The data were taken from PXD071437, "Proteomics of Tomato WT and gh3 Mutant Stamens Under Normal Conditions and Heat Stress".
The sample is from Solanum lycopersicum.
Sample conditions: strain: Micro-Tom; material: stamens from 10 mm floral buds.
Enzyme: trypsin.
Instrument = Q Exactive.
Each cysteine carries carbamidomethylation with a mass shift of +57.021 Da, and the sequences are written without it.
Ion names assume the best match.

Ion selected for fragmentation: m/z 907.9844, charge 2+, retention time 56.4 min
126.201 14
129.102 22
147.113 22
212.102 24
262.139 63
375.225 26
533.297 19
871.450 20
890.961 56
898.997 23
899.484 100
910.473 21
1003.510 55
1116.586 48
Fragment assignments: y1-H2O+ = 129.102, y1+ = 147.113, b2-H2O+ = 212.102, y2+ = 262.139, y3+ = 375.225, y5+ = 533.297, y8-NH3+ = 871.450, prec-NH3++ = 899.484, b8-NH3+ = 910.473, y9+ = 1003.510, y10+ = 1116.586
Top hit: QTLNNKLDQLNSAIDK, fairly high
Molecular formula: C76H131N23O28 | Theoretical neutral mass: 1813.9534 Da | Intensity explained: 82% | Backbone bonds with an ion: 6 of 15 | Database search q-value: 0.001 | Taxon: Solanum lycopersicum | Precursor neutral mass: 1813.954 Da | Residues the ladder does not order: Q1-K6, D8-N11, S12-A13